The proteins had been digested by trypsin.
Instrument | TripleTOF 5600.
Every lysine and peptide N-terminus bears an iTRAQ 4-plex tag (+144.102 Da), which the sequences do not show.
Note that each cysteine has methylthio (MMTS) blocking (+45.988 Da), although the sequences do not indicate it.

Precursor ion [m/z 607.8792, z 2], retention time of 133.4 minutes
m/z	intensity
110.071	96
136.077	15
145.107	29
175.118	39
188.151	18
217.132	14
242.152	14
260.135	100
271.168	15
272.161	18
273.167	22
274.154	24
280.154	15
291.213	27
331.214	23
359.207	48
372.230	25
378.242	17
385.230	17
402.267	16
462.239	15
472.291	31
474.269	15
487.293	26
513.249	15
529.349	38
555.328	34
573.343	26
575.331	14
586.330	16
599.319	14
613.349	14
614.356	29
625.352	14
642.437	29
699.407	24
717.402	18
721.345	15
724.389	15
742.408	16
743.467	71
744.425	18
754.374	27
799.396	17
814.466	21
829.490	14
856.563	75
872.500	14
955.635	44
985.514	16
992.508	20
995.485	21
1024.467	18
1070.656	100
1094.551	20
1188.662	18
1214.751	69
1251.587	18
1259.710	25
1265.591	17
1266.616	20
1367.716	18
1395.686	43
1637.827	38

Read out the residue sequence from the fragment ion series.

The precursor sits at m/z 607.8792 with charge 2+, so the neutral mass is 1213.744 Da.

Reading from the C-terminal end, the y series starts at water plus a proton (19.018):
y1 175.118: +156.100 = R
y? 529.349: +354.231 = a stretch of undetermined residues
y? 642.437: +113.088 = L/I
y? 743.467: +101.030 = T
y? 856.563: +113.096 = L/I
y? 955.635: +99.072 = V
Between the last y ion and the whole peptide (MH+): 259.12 = D with the terminal +144.10

The b ladder begins at 1.007 (a proton) and is read from the N-terminus:
b1 260.135: +259.128 = D with the terminal +144.10
b2 359.207: +99.072 = V
b3 472.291: +113.084 = L/I
b4 573.343: +101.052 = T
b? 814.466: +241.123 = possibly L/I + Q
Gap between the last b ion and the whole peptide (MH+, less water): 382.27 = a stretch of undetermined residues

Joining the ladders at b 814.466 and y 529.349: 128.06 = possibly Q, or A + G
Joining the ladders at b 814.466 and y 175.118: 226.17 = possibly L/I + L/I

What the steps support is DVLTL<gap 128.06><gap 226.17>R; they leave the rest open. Leu and Ile weigh the same, so both are written L.

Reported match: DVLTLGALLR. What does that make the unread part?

128.06 Da is GA, whose residues add up to 128.059.
226.17 Da is LL, whose residues add up to 226.168.
Its calculated mass is 1213.752 Da, and the precursor gives 1213.744.

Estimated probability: 0.99
Peak labels: 175.118 = y1, 529.349 = y5, 642.437 = y6, 743.467 = y7, 856.563 = y8, 955.635 = y9, 260.135 = b1, 359.207 = b2, 472.291 = b3, 573.343 = b4, 814.466 = b7, 555.328 = b4-H2O, 331.214 = a2, 242.152 = internal LGA, 272.161 = internal TLG